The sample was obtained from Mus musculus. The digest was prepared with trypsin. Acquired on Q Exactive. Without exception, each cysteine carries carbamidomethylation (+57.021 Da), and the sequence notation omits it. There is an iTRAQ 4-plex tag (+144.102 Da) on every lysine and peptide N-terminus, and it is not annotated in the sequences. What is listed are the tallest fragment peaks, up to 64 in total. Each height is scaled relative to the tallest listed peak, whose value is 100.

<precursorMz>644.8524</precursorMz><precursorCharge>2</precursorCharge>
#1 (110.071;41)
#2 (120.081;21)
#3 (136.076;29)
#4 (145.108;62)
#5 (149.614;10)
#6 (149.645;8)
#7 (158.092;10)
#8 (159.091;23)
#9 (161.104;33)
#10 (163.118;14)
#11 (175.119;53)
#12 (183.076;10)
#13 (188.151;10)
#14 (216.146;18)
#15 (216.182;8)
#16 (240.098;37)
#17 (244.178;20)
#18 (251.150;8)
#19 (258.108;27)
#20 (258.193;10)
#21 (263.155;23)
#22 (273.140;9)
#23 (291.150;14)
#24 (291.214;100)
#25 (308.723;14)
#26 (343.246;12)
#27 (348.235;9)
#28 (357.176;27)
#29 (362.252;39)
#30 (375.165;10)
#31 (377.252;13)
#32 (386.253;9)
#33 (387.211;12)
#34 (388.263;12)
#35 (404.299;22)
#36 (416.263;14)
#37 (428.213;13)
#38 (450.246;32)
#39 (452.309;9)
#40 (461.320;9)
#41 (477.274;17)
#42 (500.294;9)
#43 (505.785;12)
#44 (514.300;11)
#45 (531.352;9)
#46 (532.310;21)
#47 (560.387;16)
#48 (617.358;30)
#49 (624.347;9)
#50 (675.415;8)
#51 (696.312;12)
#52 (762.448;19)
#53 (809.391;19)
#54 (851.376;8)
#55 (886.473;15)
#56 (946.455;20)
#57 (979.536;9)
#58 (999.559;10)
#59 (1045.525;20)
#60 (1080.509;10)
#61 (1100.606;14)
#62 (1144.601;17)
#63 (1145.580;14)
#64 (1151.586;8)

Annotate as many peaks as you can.
y1 +R (175.12), y3 +FQ (450.25), y5 +MD (696.31), y6 +I (809.39), y7 +H (946.46), y8 +V (1045.53), b1 +V (244.18), b2 +V (343.25), y1-NH3 (158.09), a1 (216.18), a3 (452.31), H immonium (110.07), F immonium (120.08), cleaved tag (145.11)

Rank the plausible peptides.
VVHIMDFQR
Probability: 99%